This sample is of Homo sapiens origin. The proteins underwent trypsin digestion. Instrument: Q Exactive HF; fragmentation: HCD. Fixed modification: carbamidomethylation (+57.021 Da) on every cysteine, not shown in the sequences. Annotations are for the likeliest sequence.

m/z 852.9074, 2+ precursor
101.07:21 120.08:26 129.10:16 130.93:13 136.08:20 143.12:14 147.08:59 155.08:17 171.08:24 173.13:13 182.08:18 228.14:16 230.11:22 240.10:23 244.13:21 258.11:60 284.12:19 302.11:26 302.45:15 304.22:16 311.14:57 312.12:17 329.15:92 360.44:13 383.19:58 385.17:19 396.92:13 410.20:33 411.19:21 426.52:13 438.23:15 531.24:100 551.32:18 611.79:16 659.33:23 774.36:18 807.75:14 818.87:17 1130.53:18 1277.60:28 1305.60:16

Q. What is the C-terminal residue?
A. That is glutamine (Q).

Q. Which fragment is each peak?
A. a1 at 101.07, immonium F at 120.08, y1 at 147.08, int(PG) at 155.08, int(NL) at 228.14, a2 at 230.11, b2-H2O at 240.10, int(DK) at 244.13, b2 at 258.11, int(PGE) at 284.12, b3-H2O at 311.14, b3-NH3 at 312.12, b3 at 329.15, int(PGET) at 385.17, b4-H2O at 410.20, b4-NH3 at 411.19, y5 at 531.24, y6 at 659.33, y7 at 774.36, y10 at 1130.53, y11 at 1277.60

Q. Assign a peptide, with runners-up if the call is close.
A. QEAVFENLDKPGETQ
Reliability: confident